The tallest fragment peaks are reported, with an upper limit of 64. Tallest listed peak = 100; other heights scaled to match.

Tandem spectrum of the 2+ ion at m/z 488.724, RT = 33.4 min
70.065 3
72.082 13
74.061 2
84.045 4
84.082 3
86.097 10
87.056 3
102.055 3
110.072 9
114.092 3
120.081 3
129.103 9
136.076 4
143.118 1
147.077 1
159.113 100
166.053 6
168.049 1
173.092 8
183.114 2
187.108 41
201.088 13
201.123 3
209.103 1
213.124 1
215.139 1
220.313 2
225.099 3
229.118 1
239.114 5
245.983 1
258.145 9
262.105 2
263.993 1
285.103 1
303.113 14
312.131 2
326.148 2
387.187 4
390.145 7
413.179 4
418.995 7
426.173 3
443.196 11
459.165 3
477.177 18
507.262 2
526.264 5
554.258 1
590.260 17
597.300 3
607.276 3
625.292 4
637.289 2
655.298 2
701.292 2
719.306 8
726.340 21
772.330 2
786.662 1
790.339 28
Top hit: SVAEISSHM(+15.99)
Probability correct: 0.99
Alternative assignments: n/a
Theoretical neutral mass: 975.4331 Da
Intensity explained: 81%
Backbone bonds with an ion: 7 of 8
Organism: Homo sapiens
Measured neutral mass: 975.433 Da
Stretches of unproven order: S1-V2
Interpreted peaks: imm V (72.082), imm E-H2O (84.045), imm L/I (86.097), imm E (102.055), imm H (110.072), a2 (159.113), y1 (166.053), internal AE-CO (173.092), internal IS-H2O (183.114), b2 (187.108), internal AE (201.088), internal IS (201.123), internal SH (225.099), y2-CH4SO (239.114), b3 (258.145), y2-H2O (285.103), y2 (303.113), internal SSH (312.131), y3-CH4SO (326.148), b4 (387.187), y3 (390.145), y4-CH4SO (413.179), y4-H2O (459.165), y4 (477.177), y5-CH4SO (526.264), y5 (590.260), y6-H2O (701.292), y6 (719.306), y7-CH4SO (726.340), y7-H2O (772.330), y7 (790.339)

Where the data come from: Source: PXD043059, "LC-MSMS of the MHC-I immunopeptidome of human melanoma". Species sampled: Homo sapiens. Conditions of this sample: extract: MHC class I immunoprecipitated peptides. Proteolytic digestion was not part of the sample preparation. Acquisition was done on orbitrap.